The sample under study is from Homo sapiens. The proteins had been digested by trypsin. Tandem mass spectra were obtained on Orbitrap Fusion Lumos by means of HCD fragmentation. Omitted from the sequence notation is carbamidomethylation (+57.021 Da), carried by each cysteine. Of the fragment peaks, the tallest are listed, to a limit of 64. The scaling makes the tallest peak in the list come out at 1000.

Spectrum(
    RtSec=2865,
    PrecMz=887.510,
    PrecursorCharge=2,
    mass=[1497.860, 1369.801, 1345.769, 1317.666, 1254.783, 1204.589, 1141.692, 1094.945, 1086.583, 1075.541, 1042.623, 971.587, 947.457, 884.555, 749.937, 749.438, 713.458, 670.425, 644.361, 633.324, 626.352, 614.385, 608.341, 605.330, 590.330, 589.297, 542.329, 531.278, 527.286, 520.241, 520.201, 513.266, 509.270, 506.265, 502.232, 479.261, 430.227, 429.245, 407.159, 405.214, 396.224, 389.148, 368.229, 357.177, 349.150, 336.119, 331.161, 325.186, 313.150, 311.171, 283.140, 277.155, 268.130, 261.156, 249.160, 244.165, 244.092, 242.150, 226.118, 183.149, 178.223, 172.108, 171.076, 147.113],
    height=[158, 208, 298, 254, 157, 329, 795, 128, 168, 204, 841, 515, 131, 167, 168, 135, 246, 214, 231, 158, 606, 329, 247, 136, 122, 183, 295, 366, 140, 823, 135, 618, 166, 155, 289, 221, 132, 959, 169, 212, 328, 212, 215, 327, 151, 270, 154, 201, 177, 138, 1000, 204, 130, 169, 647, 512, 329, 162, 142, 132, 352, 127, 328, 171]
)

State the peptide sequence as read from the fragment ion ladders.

Taking the precursor at m/z 887.510 with its charge of 2+, we get a neutral mass of 1773.005 Da.

The y ladder begins at 19.018 (water plus a proton) and is read from the C-terminus:
y1 147.113: +128.095 = K
y2 261.156: +114.043 = N
y4 429.245: +168.089 = a gap that may be A + P (this step gives no order)
y5 542.329: +113.084 = L/I
y6 670.425: +128.096 = K
y8 884.555: +214.130 = a gap that may be L/I + T (this step gives no order)
y9 971.587: +87.032 = S
y10 1042.623: +71.036 = A
y11 1141.692: +99.069 = V
y12 1254.783: +113.091 = L/I
y13 1369.801: +115.018 = D
y14 1497.860: +128.059 = Q
Subtract the last y ion from the whole peptide (MH+): 276.15 = a gap that may be L/I + Y (this step gives no order)

Reading the b ions from the N-terminus, with a proton (1.007) as the start:
b2 277.155: +276.148 = a gap that may be L/I + Y (this step gives no order)
b3 405.214: +128.059 = Q
b4 520.241: +115.027 = D
b5 633.324: +113.083 = L/I
b? 1345.769: +712.445 = residues not identified by this step

Together the steps give {276.148}QDLVAS{214.130}KL{168.089}NK, with each open stretch written as its mass. Leu and Ile weigh the same, so both are written L.

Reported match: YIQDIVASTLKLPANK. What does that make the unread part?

276.148 Da is YI, whose residues add up to 276.147.
214.130 Da is TL, whose residues add up to 214.132.
168.089 Da is PA, whose residues add up to 168.090.
The peptide's calculated mass is 1773.004 Da.

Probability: 0.99
Ions assigned: 147.11: y1 | 242.15: internal IQ | 244.09: internal QD | 249.16: a2 | 261.16: y2 | 277.16: b2 | 283.14: internal PAN | 357.18: internal IQD | 396.22: internal LPAN | 405.21: b3 | 429.25: y4 | 502.23: b4-18 | 520.24: b4 | 542.33: y5 | 605.33: a5 | 608.34: b11-17(2+) | 633.32: b5 | 670.43: y6 | 749.44: y14(2+) | 749.94: y14(2+)+i | 884.56: y8 | 971.59: y9 | 1042.62: y10 | 1086.58: b10-18 | 1141.69: y11 | 1254.78: y12 | 1345.77: b12 | 1369.80: y13 | 1497.86: y14